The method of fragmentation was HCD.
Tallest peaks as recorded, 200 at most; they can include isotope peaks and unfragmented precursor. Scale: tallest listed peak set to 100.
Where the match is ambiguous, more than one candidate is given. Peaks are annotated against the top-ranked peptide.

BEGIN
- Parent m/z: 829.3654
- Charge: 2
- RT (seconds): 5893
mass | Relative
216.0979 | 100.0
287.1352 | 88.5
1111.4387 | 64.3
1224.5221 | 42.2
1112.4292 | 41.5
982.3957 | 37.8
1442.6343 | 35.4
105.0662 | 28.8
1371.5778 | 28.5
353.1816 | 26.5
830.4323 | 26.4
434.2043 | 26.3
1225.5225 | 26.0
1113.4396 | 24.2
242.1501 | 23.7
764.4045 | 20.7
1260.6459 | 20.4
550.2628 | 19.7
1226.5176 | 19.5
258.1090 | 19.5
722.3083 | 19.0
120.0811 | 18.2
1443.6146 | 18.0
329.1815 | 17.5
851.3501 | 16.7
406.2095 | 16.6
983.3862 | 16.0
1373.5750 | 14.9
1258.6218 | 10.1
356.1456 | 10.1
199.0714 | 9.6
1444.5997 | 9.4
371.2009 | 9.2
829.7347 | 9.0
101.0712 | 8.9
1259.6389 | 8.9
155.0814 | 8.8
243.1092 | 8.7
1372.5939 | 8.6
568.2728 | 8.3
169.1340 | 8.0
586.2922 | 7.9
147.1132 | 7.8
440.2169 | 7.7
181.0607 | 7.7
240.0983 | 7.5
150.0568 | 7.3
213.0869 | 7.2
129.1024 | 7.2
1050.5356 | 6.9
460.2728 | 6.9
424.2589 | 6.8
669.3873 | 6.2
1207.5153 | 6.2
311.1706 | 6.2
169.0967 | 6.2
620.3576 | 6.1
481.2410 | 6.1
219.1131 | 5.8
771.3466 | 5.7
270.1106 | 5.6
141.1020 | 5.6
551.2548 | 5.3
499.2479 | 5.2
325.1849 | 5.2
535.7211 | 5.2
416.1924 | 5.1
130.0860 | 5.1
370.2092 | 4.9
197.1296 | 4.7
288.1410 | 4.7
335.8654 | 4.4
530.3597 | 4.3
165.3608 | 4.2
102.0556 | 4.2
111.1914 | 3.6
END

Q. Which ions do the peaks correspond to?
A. 150.0568 [y1 +M], 722.3083 [y6], 851.3501 [y7 +E], 982.3957 [y8 +M], 1111.4387 [y9 +E], 1224.5221 [y10 +I], 1371.5778 [y11 +F], 1442.6343 [y12 +A], 216.0979 [b2 +SQ], 287.1352 [b3 +A], 434.2043 [b4 +F], 1207.5153 [y10-17], 199.0714 [b2-17], 270.1106 [b3-17], 416.1924 [b4-18], 406.2095 [a4], 219.1131 [int AF], 101.0712 [immonium Q], 102.0556 [immonium E], 120.0811 [immonium F], 288.1410 [b3 isotope], 1225.5225 [y10 isotope], 1226.5176 [y10 2nd isotope]

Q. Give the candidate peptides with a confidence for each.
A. SQAFIEMETREDAM
Estimated confidence: 99%

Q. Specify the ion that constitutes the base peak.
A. The peak at m/z 216.0979 is b2: the first 2 residues (SQ), charge 1+.